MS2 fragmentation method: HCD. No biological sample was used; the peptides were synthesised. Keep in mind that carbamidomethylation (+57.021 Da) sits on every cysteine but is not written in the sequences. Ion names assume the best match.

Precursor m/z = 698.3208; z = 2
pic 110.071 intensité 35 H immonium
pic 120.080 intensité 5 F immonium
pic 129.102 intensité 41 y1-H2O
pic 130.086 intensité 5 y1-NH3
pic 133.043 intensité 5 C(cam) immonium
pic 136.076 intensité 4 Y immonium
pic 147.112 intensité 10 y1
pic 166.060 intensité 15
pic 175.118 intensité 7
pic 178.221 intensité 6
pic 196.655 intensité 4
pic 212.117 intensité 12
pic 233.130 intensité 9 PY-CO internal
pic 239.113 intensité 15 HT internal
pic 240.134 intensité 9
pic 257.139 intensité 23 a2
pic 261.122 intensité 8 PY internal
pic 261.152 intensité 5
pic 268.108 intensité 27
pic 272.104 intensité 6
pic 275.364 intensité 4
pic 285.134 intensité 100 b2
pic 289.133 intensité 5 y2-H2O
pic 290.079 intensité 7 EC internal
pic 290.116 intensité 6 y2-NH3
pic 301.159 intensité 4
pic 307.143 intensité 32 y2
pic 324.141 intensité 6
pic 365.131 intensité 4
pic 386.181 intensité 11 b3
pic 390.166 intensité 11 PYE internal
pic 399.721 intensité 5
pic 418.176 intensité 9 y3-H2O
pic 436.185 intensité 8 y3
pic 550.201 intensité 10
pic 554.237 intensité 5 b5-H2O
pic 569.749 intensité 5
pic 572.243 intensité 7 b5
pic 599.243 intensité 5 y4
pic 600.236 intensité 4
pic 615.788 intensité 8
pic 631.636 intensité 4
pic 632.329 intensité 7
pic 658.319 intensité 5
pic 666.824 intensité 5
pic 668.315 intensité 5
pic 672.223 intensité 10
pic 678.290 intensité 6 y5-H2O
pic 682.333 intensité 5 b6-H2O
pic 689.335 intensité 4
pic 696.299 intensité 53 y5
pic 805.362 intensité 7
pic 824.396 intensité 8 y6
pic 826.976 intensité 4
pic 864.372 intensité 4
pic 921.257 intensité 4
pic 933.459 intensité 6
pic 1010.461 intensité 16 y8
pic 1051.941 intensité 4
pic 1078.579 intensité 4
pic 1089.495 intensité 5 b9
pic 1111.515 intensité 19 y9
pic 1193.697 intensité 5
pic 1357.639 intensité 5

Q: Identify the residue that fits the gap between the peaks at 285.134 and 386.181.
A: Measured gap 101.047 versus residue mass 101.048: a match to threonine (T).

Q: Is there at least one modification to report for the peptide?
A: No, nothing to report.

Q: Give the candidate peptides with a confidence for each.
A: FHTGEKPYECK (near certain, 99%)

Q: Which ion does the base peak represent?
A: The ion b2 gives the peak at m/z 285.134; it corresponds to the first 2 residues (FH), charge 1+.

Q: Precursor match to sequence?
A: With a calculated m/z of 698.3217, the error comes to -1.3 ppm.

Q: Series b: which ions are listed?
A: b2, b3, b5 and b9.